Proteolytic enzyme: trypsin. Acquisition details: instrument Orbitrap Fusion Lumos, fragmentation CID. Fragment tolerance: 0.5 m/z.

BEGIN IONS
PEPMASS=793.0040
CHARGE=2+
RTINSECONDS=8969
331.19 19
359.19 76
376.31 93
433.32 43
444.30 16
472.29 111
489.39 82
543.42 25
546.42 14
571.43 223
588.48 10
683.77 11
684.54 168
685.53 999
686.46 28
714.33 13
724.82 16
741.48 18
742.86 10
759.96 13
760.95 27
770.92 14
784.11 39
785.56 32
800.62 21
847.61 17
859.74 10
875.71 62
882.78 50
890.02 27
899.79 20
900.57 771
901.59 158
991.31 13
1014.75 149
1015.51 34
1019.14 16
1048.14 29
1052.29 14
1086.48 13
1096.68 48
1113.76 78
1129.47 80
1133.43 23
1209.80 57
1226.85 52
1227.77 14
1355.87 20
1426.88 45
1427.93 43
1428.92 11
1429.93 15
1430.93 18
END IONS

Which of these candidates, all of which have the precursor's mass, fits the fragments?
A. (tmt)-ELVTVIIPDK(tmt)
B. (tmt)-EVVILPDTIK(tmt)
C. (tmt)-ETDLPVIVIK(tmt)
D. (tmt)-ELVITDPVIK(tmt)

Candidate D, (tmt)-ELVITDPVIK(tmt). How many b and y ions does each candidate match? 9 for A, 6 for B, 9 for C and 16 for D.

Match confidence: very high
Fragment matches:
359.19: b1
376.31: y1
444.30: a2
472.29: b2
489.39: y2
543.42: a3
571.43: b3
588.48: y3
684.54: b4
685.53: y4
686.46: y4 M+1
784.11: precursor-H2O²⁺
785.56: b5
800.62: y5
900.57: b6
901.59: y6
1014.75: y7
1113.76: y8
1226.85: y9
1227.77: y9 M+1